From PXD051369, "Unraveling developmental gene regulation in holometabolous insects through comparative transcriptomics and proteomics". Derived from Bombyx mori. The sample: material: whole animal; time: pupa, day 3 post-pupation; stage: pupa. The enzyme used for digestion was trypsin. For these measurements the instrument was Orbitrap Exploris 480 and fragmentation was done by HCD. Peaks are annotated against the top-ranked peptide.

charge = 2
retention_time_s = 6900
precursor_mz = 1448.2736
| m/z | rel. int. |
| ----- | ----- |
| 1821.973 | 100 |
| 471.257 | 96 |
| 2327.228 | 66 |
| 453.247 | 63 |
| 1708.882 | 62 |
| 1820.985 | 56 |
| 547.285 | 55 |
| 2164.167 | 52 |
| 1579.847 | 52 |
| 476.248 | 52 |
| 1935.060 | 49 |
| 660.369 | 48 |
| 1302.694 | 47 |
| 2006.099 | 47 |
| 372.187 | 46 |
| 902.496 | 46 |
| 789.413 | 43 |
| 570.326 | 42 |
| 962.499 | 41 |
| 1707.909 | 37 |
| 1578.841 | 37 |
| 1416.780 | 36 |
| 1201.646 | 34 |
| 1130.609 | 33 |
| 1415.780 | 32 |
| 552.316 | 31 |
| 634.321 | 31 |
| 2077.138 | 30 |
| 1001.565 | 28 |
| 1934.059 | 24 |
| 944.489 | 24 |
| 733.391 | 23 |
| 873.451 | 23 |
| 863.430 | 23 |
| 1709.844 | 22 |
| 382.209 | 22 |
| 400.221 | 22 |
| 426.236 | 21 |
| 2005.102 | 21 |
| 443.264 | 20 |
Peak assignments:
mz,ion
476.248,y(5)
547.285,y(6)
660.369,y(7)
789.413,y(8)
902.496,y(9)
1001.565,y(10)
1130.609,y(11)
1201.646,y(12)
1302.694,y(13)
1415.780,y(14)
1578.841,y(15)
1820.985,y(17)
1934.059,y(18)
2005.102,y(19)
400.221,b(5)
471.257,b(6)
570.326,b(7)
733.391,b(8)
962.499,b(11)
382.209,b(5)-H2O
453.247,b(6)-H2O
552.316,b(7)-H2O
873.451,b(10)-H2O
944.489,b(11)-H2O
443.264,a(6)
1416.780,y(14) M+1
1579.847,y(15) M+1
1935.060,y(18) M+1
2006.099,y(19) M+1
Putative peptide: VGATAAVYSAAILEYLTAEVLELAGNASK
Match probability: 0.99
Elemental formula: C130H211N31O43 | Calculated monoisotopic mass: 2894.5277 Da | Matched intensity: 70% | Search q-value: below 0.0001 | Protein match: Histone H2A (h2a.z, Q1HPV7) | Species: Bombyx mori | Neutral mass: 2894.533 Da | Residues whose order the peaks leave open: V1-A5, S9-A10, L13-E14, G25-K29